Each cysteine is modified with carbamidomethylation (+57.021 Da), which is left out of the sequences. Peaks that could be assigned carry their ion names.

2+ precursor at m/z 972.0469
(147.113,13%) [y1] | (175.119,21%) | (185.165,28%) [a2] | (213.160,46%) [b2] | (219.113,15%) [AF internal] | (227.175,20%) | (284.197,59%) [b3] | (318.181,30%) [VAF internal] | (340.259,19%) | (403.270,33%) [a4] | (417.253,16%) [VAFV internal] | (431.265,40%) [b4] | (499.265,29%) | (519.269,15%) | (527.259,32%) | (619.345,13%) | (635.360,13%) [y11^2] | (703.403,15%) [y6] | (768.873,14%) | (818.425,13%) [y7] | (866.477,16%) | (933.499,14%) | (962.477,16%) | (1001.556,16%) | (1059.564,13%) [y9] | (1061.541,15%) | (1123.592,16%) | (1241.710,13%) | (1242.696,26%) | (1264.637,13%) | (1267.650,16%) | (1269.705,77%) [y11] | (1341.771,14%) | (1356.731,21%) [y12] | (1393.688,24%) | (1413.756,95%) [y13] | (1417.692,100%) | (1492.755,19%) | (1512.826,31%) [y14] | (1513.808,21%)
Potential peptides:
1) IVAFVGSPIQIDEKEAVK: 0.99
Mods: none
Chemical formula: C89H147N21O27
Monoisotopic mass: 1942.0775 Da
Precursor mass error: +0.9 ppm
Intensity explained: 53%
Organism: Nasonia vitripennis
Order taken from the database: I1-V2, P8-I9, Q10-I11, E13-V17

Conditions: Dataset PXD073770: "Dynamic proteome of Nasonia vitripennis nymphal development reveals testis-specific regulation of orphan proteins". The sample under study is from Nasonia vitripennis. The proteins had been digested by trypsin. Tandem mass spectra were obtained on Q Exactive HF.